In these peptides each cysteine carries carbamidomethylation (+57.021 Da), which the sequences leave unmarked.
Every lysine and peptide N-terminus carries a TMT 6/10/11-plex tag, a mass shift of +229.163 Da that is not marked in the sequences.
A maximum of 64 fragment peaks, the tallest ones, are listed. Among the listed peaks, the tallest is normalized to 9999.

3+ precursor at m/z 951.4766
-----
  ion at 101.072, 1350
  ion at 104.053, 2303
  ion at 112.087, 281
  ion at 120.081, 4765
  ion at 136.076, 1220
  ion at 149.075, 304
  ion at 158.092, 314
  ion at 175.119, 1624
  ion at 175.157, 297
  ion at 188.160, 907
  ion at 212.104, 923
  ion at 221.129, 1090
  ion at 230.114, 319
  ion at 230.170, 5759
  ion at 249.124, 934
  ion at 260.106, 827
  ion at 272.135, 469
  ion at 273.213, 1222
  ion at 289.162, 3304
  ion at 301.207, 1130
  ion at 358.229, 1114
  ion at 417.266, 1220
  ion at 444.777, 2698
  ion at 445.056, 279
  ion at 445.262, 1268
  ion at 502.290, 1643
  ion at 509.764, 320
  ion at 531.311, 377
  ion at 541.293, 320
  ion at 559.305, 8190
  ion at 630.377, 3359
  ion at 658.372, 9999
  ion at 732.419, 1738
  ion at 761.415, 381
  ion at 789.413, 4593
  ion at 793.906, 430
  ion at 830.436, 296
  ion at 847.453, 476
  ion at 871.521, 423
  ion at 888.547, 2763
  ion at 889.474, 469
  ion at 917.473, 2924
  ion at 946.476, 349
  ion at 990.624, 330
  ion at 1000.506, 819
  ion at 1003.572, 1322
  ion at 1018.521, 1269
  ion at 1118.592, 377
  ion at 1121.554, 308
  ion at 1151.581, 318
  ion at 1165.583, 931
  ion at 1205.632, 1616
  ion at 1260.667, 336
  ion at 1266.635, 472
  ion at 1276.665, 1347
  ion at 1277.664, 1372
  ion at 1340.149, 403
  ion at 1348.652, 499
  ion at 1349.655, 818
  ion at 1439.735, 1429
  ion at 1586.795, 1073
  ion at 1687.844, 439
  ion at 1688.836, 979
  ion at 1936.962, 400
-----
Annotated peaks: 175.12: y1; 289.16: y2; 888.55: y5; 444.78: y5 2+; 1003.57: y6; 502.29: y6 2+; 1118.59: y7; 1205.63: y8; 1276.67: y9; 1439.74: y10; 1586.80: y11; 793.91: y11 2+; 1687.84: y12; 301.21: b1; 358.23: b2; 445.26: b3; 559.31: b4; 658.37: b5; 789.41: b6; 917.47: b7; 1018.52: b8; 1165.58: b9; 1266.64: b10; 158.09: y1-NH3; 272.14: y2-NH3; 871.52: y5-NH3; 541.29: b4-H2O; 1000.51: b8-H2O; 273.21: a1; 417.27: a3; 531.31: a4; 630.38: a5; 761.42: a6; 889.47: a7; 212.10: internal QT-H2O; 221.13: internal TF-CO; 230.11: internal QT; 249.12: internal TF; 260.11: internal MQ; 101.07: Q immonium; 104.05: M immonium; 112.09: R-NH3 immonium; 120.08: F immonium; 136.08: Y immonium; 230.17: intact tag; 1277.66: y9 13C
Candidate sequences:
#1 AGSNVMQTFTFYASDDKLENR (prob. 99%)
Modifications: only the fixed ones
Molecular formula: C119[13C]8H196N30[15N]2O40S
Precursor mass error: -4.8 ppm
Matched intensity: 90%
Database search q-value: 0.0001
Protein match: Betaine--homocysteine S-methyltransferase 1 (bhmt, Q32LQ4)
Location: 63-83
Measured neutral mass: 2851.408 Da
Residues whose order the peaks leave open: K17-E19

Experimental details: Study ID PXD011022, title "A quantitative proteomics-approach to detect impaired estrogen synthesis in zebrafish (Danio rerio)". Organism of origin: Danio rerio. The sample: material: liver; time: 21 days exposure. Enzymatic digestion was performed using trypsin. Tandem mass spectra were obtained on Q Exactive.